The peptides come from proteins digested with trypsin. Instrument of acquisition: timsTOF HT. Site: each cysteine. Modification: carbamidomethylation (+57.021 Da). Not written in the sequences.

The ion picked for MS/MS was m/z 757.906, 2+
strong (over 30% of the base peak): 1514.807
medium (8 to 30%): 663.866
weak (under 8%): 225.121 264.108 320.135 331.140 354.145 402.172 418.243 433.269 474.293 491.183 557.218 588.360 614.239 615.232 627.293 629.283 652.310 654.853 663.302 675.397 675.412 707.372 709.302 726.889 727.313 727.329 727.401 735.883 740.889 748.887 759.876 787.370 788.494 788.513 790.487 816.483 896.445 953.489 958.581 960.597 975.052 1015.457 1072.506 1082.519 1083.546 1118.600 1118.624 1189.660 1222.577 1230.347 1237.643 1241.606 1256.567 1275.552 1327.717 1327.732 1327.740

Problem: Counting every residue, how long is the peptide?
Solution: Number of residues: 14.

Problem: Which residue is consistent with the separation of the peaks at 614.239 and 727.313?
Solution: The gap comes to 113.074. The residue that fits is leucine or isoleucine (L/I), residue mass 113.084.

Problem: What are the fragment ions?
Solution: {"433.269": "y4", "675.397": "y6 +LE", "788.494": "y7 +L", "958.581": "y9 +GI", "1118.624": "y10 +C", "1189.660": "y11 +A", "663.866": "y12 2+ +H", "557.218": "b5", "614.239": "b6 +G", "727.313": "b7 +I", "953.489": "b9 +LL", "1082.519": "b10 +E", "654.853": "y12-H2O 2+", "709.302": "b7-H2O", "1222.577": "b12-H2O", "748.887": "prec-H2O 2+", "1514.807": "prec"}

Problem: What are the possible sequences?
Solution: {"STHACGILLETGKK": "near certain"}